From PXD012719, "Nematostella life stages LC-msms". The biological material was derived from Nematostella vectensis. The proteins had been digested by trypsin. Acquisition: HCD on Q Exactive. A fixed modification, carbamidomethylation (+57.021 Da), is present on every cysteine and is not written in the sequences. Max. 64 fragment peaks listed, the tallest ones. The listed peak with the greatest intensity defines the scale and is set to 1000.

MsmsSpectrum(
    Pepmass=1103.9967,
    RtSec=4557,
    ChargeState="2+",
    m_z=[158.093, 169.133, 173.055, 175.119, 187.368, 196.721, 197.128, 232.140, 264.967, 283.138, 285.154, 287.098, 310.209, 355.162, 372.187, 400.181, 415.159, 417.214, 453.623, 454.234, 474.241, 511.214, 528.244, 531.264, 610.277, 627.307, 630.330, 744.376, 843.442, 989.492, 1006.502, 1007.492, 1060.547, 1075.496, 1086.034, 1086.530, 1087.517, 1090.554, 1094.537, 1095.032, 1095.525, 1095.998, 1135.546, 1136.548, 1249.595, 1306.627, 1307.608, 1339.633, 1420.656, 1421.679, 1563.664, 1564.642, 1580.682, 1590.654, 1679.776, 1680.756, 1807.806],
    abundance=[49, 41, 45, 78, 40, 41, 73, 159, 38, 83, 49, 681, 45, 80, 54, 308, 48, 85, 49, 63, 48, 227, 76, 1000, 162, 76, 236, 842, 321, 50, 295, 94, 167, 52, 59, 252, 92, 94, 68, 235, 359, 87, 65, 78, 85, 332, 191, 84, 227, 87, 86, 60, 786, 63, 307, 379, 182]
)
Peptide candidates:
- DGNLQVCNGNEYVNVGGNAGR [very strong, 99%]
Modified residues: only the fixed ones
Calculated monoisotopic mass: 2205.9821 Da
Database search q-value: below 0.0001
Protein match: Fibrinogen C-terminal domain-containing protein (NEMVEDRAFT_v1g221117, A7T1Y8)
Position in protein: 55-75
Taxon: Nematostella vectensis
Observed mass: 2205.979 Da
Residues whose order the peaks leave open: D1-G2, N18-A19
Annotated peaks: y1 (175.119); y2 (232.140); y4 (417.214); y5 (474.241); y6 (531.264); y7 (630.330); y8 (744.376); y9 (843.442); y10 (1006.502); y11 (1135.546); y12 (1249.595); y13 (1306.627); y14 (1420.656); y15 (1580.682); y17 (1807.806); b2 (173.055); b3 (287.098); b4 (400.181); b5 (528.244); b6 (627.307); y1-NH3 (158.093); y10-NH3 (989.492); y15-NH3 (1563.664); b5-NH3 (511.214); b6-NH3 (610.277); a4 (372.187); int GNL (285.154); int NGNE (415.159); y11 isotope (1136.548)